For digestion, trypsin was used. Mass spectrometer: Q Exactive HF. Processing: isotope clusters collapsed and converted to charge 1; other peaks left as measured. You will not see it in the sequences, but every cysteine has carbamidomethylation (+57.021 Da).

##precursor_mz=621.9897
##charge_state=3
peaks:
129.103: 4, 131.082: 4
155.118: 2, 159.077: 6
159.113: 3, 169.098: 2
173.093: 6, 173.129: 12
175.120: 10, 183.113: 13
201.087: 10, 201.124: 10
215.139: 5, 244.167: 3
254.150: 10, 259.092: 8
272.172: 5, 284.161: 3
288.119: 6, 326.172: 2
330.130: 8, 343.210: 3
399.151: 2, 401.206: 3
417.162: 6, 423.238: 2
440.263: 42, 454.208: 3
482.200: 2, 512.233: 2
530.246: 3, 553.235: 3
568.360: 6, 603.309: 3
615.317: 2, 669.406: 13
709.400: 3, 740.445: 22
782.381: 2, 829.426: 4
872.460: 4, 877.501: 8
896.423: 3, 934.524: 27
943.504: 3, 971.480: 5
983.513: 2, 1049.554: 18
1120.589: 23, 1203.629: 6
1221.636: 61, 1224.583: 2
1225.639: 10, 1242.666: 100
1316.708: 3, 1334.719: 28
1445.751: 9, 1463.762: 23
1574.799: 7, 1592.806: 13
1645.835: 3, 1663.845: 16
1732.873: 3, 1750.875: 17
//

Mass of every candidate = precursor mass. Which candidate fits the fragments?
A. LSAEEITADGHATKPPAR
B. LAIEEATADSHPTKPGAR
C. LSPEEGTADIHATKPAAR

A.

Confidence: confident
Peaks accounted for:
* 131.082 = internal SA-CO
* 159.077 = internal SA
* 169.098 = internal PA
* 173.093 = internal TA
* 173.129 = a2
* 175.120 = y1
* 183.113 = b2-H2O
* 201.087 = internal AE
* 201.124 = b2
* 215.139 = internal IT
* 244.167 = a3
* 254.150 = b3-H2O
* 259.092 = internal EE
* 288.119 = internal SAE
* 330.130 = internal AEE
* 343.210 = y3
* 401.206 = b4
* 417.162 = internal SAEE
* 423.238 = y4-NH3
* 440.263 = y4
* 512.233 = b5-H2O
* 530.246 = b5
* 568.360 = y5
* 669.406 = y6
* 740.445 = y7
* 877.501 = y8
* 934.524 = y9
* 1049.554 = y10
* 1120.589 = y11
* 1203.629 = y12-H2O
* 1221.636 = y12
* 1316.708 = y13-H2O
* 1334.719 = y13
* 1445.751 = y14-H2O
* 1463.762 = y14
* 1574.799 = y15-H2O
* 1592.806 = y15
* 1645.835 = y16-H2O
* 1663.845 = y16
* 1732.873 = y17-H2O
* 1750.875 = y17